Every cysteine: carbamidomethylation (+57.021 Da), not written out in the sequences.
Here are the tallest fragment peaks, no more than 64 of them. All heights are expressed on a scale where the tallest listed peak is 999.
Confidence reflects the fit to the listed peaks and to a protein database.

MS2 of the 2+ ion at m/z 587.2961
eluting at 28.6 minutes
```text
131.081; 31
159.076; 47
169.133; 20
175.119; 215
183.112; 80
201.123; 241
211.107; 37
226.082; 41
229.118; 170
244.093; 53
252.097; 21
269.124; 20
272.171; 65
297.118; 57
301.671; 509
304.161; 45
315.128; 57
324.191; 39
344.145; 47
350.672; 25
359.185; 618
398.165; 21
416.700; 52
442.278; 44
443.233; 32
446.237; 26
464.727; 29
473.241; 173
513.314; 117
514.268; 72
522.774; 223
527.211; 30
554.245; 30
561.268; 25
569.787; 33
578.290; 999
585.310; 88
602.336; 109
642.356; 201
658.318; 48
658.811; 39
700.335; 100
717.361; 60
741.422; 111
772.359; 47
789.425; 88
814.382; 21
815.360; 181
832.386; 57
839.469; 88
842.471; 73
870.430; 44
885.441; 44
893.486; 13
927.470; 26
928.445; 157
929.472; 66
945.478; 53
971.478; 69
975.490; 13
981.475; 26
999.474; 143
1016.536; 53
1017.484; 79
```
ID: EVLDDAARER (confident)
Mass error: -0.8 ppm | Explained intensity: 72% | Observed mass: 1172.578 Da
Peak assignments: {"prec-H2O++": 578.290, "y6++": 359.185, "y5++": 301.671, "a2": 201.123, "y9++": 522.774, "y1": 175.119, "y7-NH3": 815.360, "y8++": 473.241, "b2": 229.118, "y8-NH3": 928.445, "b9": 999.474, "y5": 602.336, "y6-NH3": 700.335, "y5-NH3": 585.310, "y4-NH3": 514.268, "a9": 971.478, "y6": 717.361, "y7": 832.386, "y8": 945.478, "y7++": 416.700, "int LDD": 344.145, "y2": 304.161, "b8": 870.430, "b3-H2O": 324.191, "b2-H2O": 211.107, "y3-NH3": 443.233, "b5-H2O": 554.245, "y8-NH3++": 464.727, "y8-H2O": 927.470, "y6-NH3++": 350.672, "y7-H2O": 814.382}

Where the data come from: Protease used: trypsin. Note that the data were acquired on Q Exactive with HCD fragmentation.